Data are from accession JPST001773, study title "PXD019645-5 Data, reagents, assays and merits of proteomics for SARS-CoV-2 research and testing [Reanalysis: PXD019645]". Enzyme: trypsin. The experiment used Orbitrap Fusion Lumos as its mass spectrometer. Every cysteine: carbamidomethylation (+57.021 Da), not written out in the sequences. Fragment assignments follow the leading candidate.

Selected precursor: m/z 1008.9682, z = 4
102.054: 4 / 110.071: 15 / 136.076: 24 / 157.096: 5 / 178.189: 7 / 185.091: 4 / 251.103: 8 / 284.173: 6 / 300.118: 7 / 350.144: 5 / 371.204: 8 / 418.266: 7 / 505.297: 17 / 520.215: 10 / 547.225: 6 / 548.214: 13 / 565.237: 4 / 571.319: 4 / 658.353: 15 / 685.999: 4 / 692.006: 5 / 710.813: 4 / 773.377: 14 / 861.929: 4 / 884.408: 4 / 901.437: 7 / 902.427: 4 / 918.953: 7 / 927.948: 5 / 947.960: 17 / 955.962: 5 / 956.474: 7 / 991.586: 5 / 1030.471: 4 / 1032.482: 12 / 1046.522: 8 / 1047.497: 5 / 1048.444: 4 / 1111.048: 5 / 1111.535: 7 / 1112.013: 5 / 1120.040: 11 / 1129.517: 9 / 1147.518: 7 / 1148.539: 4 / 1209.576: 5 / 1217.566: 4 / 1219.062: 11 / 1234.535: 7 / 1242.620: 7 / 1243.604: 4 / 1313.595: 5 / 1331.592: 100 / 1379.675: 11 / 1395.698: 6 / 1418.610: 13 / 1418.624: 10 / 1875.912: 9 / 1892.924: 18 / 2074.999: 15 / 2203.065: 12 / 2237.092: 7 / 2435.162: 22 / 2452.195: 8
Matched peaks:
ion	m/z
Imm-E	102.054
Imm-H	110.071
Imm-Y	136.076
internal VG	157.096
internal SP	185.091
internal YS	251.103
y2	284.173
internal SPD	300.118
internal PDH	350.144
y3	371.204
b5-H2O	547.225
b5-NH3	548.214
b5	565.237
y5	571.319
y6	658.353
y7	773.377
b17-NH3^2	861.929
y8-NH3	884.408
y8	901.437
b18-NH3^2	918.953
b19^2	955.962
b11-NH3	1030.471
y9	1032.482
b21-NH3^2	1046.522
b11	1047.497
b22-NH3^2	1111.048
b12-NH3	1129.517
y10	1147.518
y11	1234.535
b13-NH3	1242.620
y12-H2O	1313.595
y12	1331.592
b14-NH3	1379.675
y13	1418.624
b19-H2O	1892.924
b24-NH3	2435.162
b24	2452.195
Likeliest peptide: QSPDHPTVGAGVLHITENGPTEVDYSPSDMQDSSLSHK
Match confidence: 90%
PTMs: none
Molecular formula: C170H262N48O64S
Calculated monoisotopic mass: 4031.8443 Da
Precursor error: -0.2 ppm
Intensity explained: 66%
Precursor neutral mass: 4031.844 Da